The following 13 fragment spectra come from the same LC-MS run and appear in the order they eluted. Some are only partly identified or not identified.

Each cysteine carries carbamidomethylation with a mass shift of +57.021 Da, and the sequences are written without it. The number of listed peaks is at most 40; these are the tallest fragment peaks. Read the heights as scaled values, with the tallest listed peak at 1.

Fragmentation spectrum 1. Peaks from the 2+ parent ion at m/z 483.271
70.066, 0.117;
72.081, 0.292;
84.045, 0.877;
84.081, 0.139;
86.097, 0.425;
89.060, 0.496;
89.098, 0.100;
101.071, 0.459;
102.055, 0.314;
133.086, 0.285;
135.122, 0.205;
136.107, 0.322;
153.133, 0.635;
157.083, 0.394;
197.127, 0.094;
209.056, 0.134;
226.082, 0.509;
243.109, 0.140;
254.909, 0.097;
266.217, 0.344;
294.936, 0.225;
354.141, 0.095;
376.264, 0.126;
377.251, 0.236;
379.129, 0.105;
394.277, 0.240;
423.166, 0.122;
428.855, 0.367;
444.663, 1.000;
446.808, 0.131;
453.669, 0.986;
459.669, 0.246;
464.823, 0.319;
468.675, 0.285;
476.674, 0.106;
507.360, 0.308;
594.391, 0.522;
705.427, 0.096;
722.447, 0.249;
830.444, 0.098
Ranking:
1. ENQSLQIK[+6.0201] | 99%
Formula: C34[13C]6H70N12O15
Assignments: immonium E-H2O = 84.045 | immonium L/I = 86.097 | immonium Q = 101.071 | a1+ = 102.055 | y1-H2O+ = 135.122 | y1-NH3+ = 136.107 | y1+ = 153.133 | b2-H2O+ = 226.082 | y2+ = 266.217 | b3-H2O+ = 354.141 | y3-H2O+ = 376.264 | y3-NH3+ = 377.251 | y3+ = 394.277 | y4+ = 507.360 | y5+ = 594.391 | y6-NH3+ = 705.427 | y6+ = 722.447

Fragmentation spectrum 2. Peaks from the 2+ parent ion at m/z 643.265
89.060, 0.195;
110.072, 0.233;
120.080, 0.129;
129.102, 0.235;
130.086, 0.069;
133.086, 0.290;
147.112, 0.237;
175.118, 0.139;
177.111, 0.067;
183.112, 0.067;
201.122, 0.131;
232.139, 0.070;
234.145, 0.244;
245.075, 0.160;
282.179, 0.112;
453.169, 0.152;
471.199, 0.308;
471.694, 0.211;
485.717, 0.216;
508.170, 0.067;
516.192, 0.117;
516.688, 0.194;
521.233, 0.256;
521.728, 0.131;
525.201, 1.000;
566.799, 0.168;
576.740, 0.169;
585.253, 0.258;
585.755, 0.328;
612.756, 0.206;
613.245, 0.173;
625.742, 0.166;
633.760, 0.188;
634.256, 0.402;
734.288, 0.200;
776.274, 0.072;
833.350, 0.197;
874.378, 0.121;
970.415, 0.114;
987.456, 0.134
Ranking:
1. DEAHVSDEFSK, carrying a sodium ion in place of a proton (+21.982 Da) at an undetermined site | 90%
Assignments: immonium H = 110.072 | immonium F = 120.080 | y1-H2O+ = 129.102 | y1-NH3+ = 130.086 | y1+ = 147.112 | y2+ = 234.145 | b2+ = 245.075 | b4+ = 453.169 | y8++ = 485.717 | y9++ = 521.233 | y10-H2O++ = 576.740 | y10++ = 585.755 | precursor-H2O++ = 634.256 | y6+ = 734.288 | y7+ = 833.350 | y8+ = 970.415

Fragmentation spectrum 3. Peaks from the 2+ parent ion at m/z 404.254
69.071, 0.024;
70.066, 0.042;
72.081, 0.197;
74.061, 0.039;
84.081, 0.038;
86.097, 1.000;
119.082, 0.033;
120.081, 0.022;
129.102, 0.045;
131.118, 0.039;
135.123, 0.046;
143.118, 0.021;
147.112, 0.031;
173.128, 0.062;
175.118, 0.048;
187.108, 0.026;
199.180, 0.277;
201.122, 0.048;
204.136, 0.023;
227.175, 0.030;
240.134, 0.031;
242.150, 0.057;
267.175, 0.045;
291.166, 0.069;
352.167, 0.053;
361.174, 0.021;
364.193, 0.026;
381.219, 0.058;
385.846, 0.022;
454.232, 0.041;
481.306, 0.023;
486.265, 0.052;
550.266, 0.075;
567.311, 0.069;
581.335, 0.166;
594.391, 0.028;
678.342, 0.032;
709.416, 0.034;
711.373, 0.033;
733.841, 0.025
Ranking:
1. LISINNK[+6.0201] | 25%
2. none of these | 75%
Assignments: immonium L/I = 86.097 | y1-H2O+ = 135.123 | int IS-CO = 173.128 | a2+ = 199.180 | int IS = 201.122 | b2+ = 227.175 | y2+ = 267.175 | y3-NH3+ = 364.193 | y3+ = 381.219 | y5+ = 581.335

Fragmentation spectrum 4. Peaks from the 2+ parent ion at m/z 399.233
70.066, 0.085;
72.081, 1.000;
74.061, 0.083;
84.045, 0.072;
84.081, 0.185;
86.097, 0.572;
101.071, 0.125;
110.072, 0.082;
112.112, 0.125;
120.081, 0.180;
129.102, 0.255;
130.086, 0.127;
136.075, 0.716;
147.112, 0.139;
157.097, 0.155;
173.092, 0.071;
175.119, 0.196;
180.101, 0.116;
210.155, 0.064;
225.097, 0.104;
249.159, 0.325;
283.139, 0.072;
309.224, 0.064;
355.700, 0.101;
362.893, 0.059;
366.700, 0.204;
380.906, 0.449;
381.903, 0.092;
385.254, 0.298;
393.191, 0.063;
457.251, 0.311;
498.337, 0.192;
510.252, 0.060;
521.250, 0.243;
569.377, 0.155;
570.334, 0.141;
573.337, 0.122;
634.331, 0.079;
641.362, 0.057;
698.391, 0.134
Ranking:
1. VGAFNVGK[+6.0201] | 80%
2. none of these | 20%
Assignments: immonium V = 72.081 | immonium F = 120.081 | a2+ = 129.102 | b2+ = 157.097 | y2+ = 210.155 | y3+ = 309.224 | y5+ = 570.334 | y7+ = 698.391

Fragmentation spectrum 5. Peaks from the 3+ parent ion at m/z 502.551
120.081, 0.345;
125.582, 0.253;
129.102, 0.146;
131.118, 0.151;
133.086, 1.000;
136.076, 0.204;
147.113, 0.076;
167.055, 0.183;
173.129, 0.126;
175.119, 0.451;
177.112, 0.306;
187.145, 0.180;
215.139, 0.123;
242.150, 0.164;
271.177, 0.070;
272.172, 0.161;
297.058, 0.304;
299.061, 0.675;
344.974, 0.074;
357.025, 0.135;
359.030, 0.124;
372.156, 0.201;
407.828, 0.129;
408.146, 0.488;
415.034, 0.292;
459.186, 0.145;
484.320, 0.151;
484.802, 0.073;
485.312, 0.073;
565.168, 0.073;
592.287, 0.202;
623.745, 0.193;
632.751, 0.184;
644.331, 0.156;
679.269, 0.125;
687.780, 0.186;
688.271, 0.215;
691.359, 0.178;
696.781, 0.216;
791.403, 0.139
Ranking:
1. IQEAYGDVSGLCR with a calcium ion in place of two protons (+37.947 Da); the site is not settled | 40%
2. none of these | 60%
Assignments: immonium Y = 136.076 | y1+ = 175.119 | b2+ = 242.150 | y5+ = 592.287 | y11-H2O++ = 623.745 | y11++ = 632.751 | y12-H2O++ = 687.780 | y12-NH3++ = 688.271 | y6+ = 691.359 | y12++ = 696.781

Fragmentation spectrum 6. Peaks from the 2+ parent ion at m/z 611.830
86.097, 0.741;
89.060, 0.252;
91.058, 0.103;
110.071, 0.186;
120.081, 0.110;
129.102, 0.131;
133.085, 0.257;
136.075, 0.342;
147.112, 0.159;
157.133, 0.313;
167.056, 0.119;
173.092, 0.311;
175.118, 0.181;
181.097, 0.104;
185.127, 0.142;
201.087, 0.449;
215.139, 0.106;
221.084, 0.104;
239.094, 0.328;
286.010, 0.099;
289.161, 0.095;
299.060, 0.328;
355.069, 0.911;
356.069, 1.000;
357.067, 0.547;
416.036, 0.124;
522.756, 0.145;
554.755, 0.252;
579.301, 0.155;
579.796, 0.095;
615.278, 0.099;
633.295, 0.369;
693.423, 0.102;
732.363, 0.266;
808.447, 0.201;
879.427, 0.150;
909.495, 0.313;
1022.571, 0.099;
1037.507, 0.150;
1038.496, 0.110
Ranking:
1. AEITDAEGLGLK[+6.0201] | 70%
2. none of these | 30%
Assignments: immonium L/I = 86.097 | a2+ = 173.092 | b2+ = 201.087 | y7+ = 693.423 | y8+ = 808.447 | y9+ = 909.495 | y10+ = 1022.571

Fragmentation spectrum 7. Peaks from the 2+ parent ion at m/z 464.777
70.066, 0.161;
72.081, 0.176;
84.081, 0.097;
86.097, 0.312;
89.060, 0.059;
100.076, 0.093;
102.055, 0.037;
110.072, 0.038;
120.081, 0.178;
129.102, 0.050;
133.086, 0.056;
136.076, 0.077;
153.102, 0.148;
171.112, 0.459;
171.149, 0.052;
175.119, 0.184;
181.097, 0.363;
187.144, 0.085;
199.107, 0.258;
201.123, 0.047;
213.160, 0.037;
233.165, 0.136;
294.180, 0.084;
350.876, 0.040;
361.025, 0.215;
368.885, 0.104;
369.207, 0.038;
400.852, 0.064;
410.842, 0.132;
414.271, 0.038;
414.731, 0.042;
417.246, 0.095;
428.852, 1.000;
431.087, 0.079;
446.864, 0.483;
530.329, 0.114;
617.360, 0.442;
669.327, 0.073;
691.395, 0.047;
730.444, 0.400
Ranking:
1. [+26.0157]-ATLSLLER | 80%
2. none of these | 20%
Assignments: a1+ = 70.066 | immonium L/I = 86.097 | immonium E = 102.055 | a2+ = 171.112 | y1+ = 175.119 | b2-H2O+ = 181.097 | b2+ = 199.107 | int LS = 201.123 | b3-H2O+ = 294.180 | y3+ = 417.246 | y4+ = 530.329 | y5+ = 617.360 | y6+ = 730.444

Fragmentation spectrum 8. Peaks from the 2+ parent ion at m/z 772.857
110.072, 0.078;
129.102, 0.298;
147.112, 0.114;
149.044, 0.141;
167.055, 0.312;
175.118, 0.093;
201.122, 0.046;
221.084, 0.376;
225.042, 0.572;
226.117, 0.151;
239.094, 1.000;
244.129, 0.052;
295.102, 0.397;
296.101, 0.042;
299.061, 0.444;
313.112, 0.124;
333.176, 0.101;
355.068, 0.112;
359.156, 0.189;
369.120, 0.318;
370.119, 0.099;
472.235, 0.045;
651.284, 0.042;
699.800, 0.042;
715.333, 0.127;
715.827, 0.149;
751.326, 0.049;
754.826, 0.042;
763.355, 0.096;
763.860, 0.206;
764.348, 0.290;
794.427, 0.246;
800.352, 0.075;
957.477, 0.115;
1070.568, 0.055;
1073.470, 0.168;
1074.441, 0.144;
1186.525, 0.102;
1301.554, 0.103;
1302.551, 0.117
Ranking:
1. DKDISWFSPNGEK + a sodium ion in place of a proton (+21.982 Da) (site open) | 90%
Assignments: y1-H2O+ = 129.102 | y1+ = 147.112 | b2-H2O+ = 226.117 | b2+ = 244.129 | b3+ = 359.156 | b4+ = 472.235 | y11++ = 651.284 | b12++ = 699.800 | y12++ = 715.333 | precursor-H2O++ = 763.860 | precursor-NH3++ = 764.348 | y7+ = 800.352 | y9+ = 1073.470 | y11+ = 1301.554 | y11+ iso1 = 1302.551

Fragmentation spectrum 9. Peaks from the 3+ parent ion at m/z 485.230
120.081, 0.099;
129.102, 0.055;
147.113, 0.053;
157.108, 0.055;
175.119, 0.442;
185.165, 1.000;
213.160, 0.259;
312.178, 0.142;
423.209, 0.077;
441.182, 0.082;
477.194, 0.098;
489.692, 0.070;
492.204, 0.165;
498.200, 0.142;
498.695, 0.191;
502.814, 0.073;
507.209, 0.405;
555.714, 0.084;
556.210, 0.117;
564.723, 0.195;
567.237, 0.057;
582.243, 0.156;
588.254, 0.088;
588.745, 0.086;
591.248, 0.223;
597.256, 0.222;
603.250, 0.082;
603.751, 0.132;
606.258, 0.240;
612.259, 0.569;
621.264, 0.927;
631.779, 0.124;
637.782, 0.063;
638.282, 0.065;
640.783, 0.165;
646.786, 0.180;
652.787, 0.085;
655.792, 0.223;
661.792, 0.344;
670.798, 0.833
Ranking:
1. IVLDNSVFSEHR and a calcium ion in place of two protons (+37.947 Da), position not fixed by the fragments | 90%
Assignments: immonium F = 120.081 | y1-H2O+ = 157.108 | y1+ = 175.119 | a2+ = 185.165 | b2+ = 213.160 | y2+ = 312.178 | y7-H2O++ = 441.182 | y8-H2O++ = 498.200 | y8-NH3++ = 498.695 | y8++ = 507.209 | y9-H2O++ = 555.714 | y9-NH3++ = 556.210 | y9++ = 564.723 | y10-H2O++ = 612.259 | y10++ = 621.264 | y11-H2O++ = 661.792 | y11++ = 670.798

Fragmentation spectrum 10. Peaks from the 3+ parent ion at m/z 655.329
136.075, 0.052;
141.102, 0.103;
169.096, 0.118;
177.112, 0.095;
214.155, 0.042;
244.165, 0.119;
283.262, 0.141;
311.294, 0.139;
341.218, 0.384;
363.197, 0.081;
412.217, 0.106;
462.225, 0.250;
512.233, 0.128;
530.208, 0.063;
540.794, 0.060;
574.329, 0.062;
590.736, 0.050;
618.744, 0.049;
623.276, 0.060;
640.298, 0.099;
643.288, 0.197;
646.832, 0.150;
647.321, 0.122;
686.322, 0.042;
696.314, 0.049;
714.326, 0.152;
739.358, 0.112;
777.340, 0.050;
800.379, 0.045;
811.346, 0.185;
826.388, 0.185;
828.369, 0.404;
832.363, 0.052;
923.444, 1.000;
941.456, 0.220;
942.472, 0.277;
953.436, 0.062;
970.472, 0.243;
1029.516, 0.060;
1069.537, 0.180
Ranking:
1. SPTDEIANLVPSVQYSDK via the M+1 peak | 99%
Formula: C85H135N21O32
Assignments: immonium Y = 136.075 | int PSVQ = 412.217 | y8++ = 462.225 | y4+ = 512.233 | b5+ = 530.208 | b6+ = 643.288 | b7-H2O+ = 696.314 | b7+ = 714.326 | y6+ = 739.358 | a8+ = 800.379 | b8-NH3+ = 811.346 | y7+ = 826.388 | b8+ = 828.369 | y8+ = 923.444 | b9+ = 941.456

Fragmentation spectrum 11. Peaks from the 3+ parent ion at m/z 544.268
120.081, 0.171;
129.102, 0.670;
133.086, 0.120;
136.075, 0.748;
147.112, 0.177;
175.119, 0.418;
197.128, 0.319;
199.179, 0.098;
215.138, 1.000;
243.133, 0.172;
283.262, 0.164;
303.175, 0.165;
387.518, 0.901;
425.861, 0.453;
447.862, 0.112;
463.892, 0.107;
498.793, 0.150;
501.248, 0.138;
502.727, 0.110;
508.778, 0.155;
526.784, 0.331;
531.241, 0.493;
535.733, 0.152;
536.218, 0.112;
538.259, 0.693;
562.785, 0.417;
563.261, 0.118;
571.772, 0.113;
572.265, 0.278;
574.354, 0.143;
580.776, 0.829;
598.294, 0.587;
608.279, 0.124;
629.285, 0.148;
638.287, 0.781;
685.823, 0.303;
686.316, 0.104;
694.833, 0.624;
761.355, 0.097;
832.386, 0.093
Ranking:
1. ELLDVGNIGHLEQR with a calcium ion in place of two protons (+37.947 Da); the site is not settled | 90%
Assignments: y1+ = 175.119 | a2+ = 215.138 | b2+ = 243.133 | y2+ = 303.175 | y11+++ = 425.861 | y13+++ = 501.248 | y8++ = 502.727 | y9++ = 531.241 | precursor-H2O+++ = 538.259 | y10-H2O++ = 571.772 | y10-NH3++ = 572.265 | y10++ = 580.776 | y11-H2O++ = 629.285 | y11++ = 638.287 | y12-H2O++ = 685.823 | y12-NH3++ = 686.316 | y12++ = 694.833

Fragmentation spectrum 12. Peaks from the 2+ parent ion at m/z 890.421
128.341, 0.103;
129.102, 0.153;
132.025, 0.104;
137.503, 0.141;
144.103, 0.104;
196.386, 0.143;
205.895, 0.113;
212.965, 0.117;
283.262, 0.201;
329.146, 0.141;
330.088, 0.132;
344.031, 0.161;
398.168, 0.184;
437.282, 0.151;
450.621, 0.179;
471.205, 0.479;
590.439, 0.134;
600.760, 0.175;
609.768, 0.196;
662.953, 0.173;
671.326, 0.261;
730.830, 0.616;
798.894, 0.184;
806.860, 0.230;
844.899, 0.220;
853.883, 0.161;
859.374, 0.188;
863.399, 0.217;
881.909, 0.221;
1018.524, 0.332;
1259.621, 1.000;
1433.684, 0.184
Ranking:
1. SATSSSPGSPIHSLETSL plus a sodium ion in place of a proton (+21.982 Da), site not determined | 20%
2. SATSSSPGSPLHSLETSL, carrying a sodium ion in place of a proton (+21.982 Da) at an undetermined site | 20%
3. none of these | 60%
Mass alone cannot separate the I and L versions.
Assignments (top candidate): b4-H2O+ = 329.146 | y4+ = 471.205 | y6+ = 671.326 | b15++ = 730.830 | b10+ = 859.374 | precursor-NH3++ = 881.909 | y9+ = 1018.524 | y12+ = 1259.621 | y14+ = 1433.684

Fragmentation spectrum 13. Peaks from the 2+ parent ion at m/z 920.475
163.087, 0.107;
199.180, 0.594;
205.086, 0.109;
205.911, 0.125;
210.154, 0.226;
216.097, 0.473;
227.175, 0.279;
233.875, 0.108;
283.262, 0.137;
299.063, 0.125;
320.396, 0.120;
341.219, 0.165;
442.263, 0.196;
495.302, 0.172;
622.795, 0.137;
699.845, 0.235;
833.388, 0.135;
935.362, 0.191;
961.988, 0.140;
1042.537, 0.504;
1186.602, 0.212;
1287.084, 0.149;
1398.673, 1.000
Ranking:
1. LLNTPDGSPYTWWVGK[+6.0201] | 90%
Formula: C81[13C]6H124N20O24
Assignments: a2+ = 199.180 | y2+ = 210.154 | int NT = 216.097 | b2+ = 227.175 | b3+ = 341.219 | b4+ = 442.263 | y4+ = 495.302 | y12++ = 699.845 | y8+ = 1042.537 | y10+ = 1186.602 | y12+ = 1398.673

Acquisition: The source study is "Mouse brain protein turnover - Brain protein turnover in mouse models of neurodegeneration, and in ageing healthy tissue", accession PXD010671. Biological source: Mus musculus. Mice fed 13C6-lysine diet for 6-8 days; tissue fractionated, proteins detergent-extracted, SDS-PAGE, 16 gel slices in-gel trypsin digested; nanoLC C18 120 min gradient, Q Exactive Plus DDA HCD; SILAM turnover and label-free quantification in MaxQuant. Experimental condition: medium: heavy lysine (13C6-lysine) diet. The digest was prepared with trypsin. Fragmented using HCD.